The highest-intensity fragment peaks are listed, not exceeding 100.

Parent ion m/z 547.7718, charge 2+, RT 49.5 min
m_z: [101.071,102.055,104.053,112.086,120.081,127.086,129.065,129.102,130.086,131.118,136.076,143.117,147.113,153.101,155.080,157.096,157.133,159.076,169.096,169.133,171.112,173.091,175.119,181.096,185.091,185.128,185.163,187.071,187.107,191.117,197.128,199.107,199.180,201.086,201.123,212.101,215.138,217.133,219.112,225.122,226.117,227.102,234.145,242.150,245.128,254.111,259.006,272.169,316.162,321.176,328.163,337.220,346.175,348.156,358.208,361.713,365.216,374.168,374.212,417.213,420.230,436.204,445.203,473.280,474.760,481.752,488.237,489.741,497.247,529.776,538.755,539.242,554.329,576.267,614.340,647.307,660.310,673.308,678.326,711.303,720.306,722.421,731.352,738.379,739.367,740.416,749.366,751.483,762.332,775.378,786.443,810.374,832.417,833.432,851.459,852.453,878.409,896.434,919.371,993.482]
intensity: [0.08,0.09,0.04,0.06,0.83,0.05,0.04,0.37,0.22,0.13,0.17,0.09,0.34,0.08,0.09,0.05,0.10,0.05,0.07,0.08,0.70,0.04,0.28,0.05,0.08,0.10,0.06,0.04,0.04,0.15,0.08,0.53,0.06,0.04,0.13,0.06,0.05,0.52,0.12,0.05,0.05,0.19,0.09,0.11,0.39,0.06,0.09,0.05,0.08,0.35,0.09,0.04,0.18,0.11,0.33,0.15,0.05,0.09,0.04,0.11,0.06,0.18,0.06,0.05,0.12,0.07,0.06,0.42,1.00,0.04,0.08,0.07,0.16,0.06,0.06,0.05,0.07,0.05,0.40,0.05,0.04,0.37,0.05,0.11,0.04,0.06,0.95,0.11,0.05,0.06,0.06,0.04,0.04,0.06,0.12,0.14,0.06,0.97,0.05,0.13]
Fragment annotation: y9^2 (497.247) | y8 (896.434) | y7 (749.366) | immonium F (120.081) | a2 (171.112) | b2 (199.107) | y6 (678.326) | y1-H2O (129.102) | y3 (321.176) | y1 (147.113) | y1-NH3 (130.086) | y4 (436.204) | b3 (346.175) | int. FA-CO (191.117) | y9 (993.482) | int. FA (219.112) | int. FAE (348.156) | b4 (417.213) | immonium E (102.055) | y2 (234.145) | b3-H2O (328.163) | int. PFA (316.162) | y9-H2O^2 (488.237) | b2-H2O (181.096) | y7-H2O (731.352) | int. AE-CO (173.091) | int. AE (201.086)
Interpretation: TPFAEIDSSK (secure, 99%)
Modifications: none; Calculated mass: 1093.5292 Da; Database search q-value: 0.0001; Taxon: Marchantia polymorpha; Observed mass: 1093.529 Da; Order taken from the database: E5-I6
Probably mixed in: FPEPAPVPNK (2+), giving b2 (245.128) | y3 (358.208) | b3 (374.168) | y5 (554.329) | y7 (722.421) | b7 (738.379) | y8 (851.459)

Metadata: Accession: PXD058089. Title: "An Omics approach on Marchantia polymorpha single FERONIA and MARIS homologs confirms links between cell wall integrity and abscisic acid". Organism(s): Marchantia polymorpha. Experimental condition: run type: fraction series; material: thallus with rhizoids; pooled conditions: Tak-1, Tak-2, Mpfer-1, Mpmri-1; extract: strong cation exchange fractionation; fraction: SCX fraction 5. The proteins underwent trypsin digestion. Run on Q Exactive Plus, fragmented with HCD.